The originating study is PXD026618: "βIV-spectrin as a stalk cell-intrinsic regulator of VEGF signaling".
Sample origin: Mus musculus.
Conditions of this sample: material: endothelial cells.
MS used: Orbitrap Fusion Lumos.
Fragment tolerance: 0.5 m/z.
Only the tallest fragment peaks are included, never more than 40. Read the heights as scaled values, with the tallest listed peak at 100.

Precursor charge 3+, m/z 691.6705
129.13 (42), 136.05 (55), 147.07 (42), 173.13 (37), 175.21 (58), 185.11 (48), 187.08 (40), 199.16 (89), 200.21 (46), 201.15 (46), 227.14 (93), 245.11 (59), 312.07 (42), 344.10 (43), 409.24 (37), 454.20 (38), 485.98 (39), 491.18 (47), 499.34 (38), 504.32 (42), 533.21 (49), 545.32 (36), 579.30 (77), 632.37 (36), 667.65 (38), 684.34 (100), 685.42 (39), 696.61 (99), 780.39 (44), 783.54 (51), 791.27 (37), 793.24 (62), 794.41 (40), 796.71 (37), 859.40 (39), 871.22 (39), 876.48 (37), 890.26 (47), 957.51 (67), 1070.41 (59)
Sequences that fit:
- DEVM(+15.99)GDNLLLSSVFQFSR (prob. 0.99)
Mods: oxidation on M4; Theoretical neutral mass: 2071.9885 Da; Error: +0.6 ppm; Bonds covered: 9 of 17; Protein match: Centrosomal protein of 170 kDa (Cep170, Q6A065); Location: 1409-1426; Organism: Mus musculus; Residues whose order the peaks leave open: D1-E2, G5-L8, F14-Q15, F16-S17
Peak annotations: y1 at 175.21; b2 at 245.11; b3 at 344.10; y3 at 409.24; b4 at 491.18; y5 at 684.34; y5 isotope at 685.42; y6 at 783.54; b8 at 890.26; y8 at 957.51